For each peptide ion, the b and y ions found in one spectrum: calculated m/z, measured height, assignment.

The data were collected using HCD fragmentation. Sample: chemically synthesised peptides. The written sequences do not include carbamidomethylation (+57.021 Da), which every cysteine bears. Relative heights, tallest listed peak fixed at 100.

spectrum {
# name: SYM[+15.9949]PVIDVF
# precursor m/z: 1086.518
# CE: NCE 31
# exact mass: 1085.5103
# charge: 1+
m/z,intensità,assegnazione
251.103,18.3,b2
398.138,100.0,b3
495.191,18.0,b4
594.259,59.0,b5
689.387,47.2,y6
707.343,23.2,b6
822.370,11.9,b7
}

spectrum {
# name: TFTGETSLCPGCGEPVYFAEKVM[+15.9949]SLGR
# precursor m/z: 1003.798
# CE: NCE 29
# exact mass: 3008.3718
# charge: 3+
m/z,intensità,assegnazione
175.119,3.0,y1
232.140,3.7,y2
249.123,18.2,b2
345.224,1.5,y3
350.171,6.0,b3
403.731,1.9,y7^2+
407.193,1.9,b4
432.257,4.6,y4
503.771,1.7,y9^2+
536.235,5.1,b5
577.305,3.8,y10^2+
579.292,6.8,y5
637.283,3.0,b6
658.837,4.7,y11^2+
678.360,5.1,y6
708.371,1.0,y12^2+
724.315,2.1,b7
756.898,17.6,y13^2+
806.455,4.8,y7
821.419,2.8,y14^2+
837.399,3.1,b8
849.930,5.2,y15^2+
929.945,4.5,y16^2+
935.498,4.2,y8
958.456,6.7,y17^2+
997.430,4.9,b9
1006.535,7.2,y9
1006.982,100.0,y18^2+
1086.997,40.9,y19^2+
1143.539,8.0,y20^2+
1153.603,8.4,y10
1187.055,10.7,y21^2+
1237.579,10.2,y22^2+
1302.101,1.9,y23^2+
1316.667,8.9,y11
1330.611,4.7,y24^2+
1381.135,4.3,y25^2+
1512.788,17.7,y13
1698.852,2.0,y15
}

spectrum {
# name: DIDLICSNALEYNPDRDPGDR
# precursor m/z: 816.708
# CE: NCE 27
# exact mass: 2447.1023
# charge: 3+
m/z,intensità,assegnazione
175.119,6.3,y1
229.118,17.9,b2
344.145,48.0,b3
444.220,50.5,y4
457.229,22.0,b4
464.218,0.8,y8^2+
570.313,4.6,b5
602.771,2.9,y10^2+
667.292,3.7,y11^2+
715.348,2.8,y6
723.834,3.3,y12^2+
759.353,3.9,y13^2+
859.890,23.8,y15^2+
939.905,100.0,y16^2+
996.447,53.4,y17^2+
1052.990,13.1,y18^2+
1110.503,27.4,y19^2+
}

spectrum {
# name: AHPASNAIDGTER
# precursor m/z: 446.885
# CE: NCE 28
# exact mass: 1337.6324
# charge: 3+
m/z,intensità,assegnazione
175.119,4.9,y1
209.103,8.4,b2
289.132,0.9,y5^2+
289.638,2.7,b6^2+
304.162,2.0,y2
306.156,0.6,b3
325.156,8.0,b7^2+
345.674,1.4,y6^2+
377.193,2.5,b4
381.698,0.2,b8^2+
405.209,2.7,y3
462.231,34.9,y4
464.225,2.5,b5
565.775,1.1,y11^2+
577.258,100.0,y5
578.268,43.6,b6
649.305,65.4,b7
690.342,11.6,y6
761.379,1.1,y7
762.389,1.7,b8
962.454,0.5,y9
}

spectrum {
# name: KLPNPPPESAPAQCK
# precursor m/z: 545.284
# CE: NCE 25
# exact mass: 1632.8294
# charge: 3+
m/z,intensità,assegnazione
147.113,5.8,y1
302.150,37.7,y5^2+
307.143,2.7,y2
324.197,21.0,b6^2+
337.668,3.5,y6^2+
339.239,6.8,b3
372.724,6.8,b7^2+
437.245,21.3,b8^2+
480.761,11.4,b9^2+
494.232,6.0,y9^2+
506.239,5.3,y4
516.280,40.3,b10^2+
542.758,100.0,y10^2+
550.335,28.1,b5
603.292,62.0,y5
647.388,3.3,b6
648.306,6.1,y12^2+
664.354,11.6,b13^2+
674.329,7.0,y6
761.361,16.7,y7
890.404,7.0,y8
987.456,14.1,y9
1031.552,7.1,b10
}

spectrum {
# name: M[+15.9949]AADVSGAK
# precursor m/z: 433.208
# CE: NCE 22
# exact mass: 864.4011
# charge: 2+
m/z,intensità,assegnazione
147.113,8.2,y1
218.150,3.1,y2
219.080,46.3,b2
275.171,10.9,y3
290.117,12.4,b3
362.203,40.7,y4
405.144,5.1,b4
461.272,17.0,y5
576.299,45.6,y6
647.336,100.0,y7
718.373,33.7,y8
}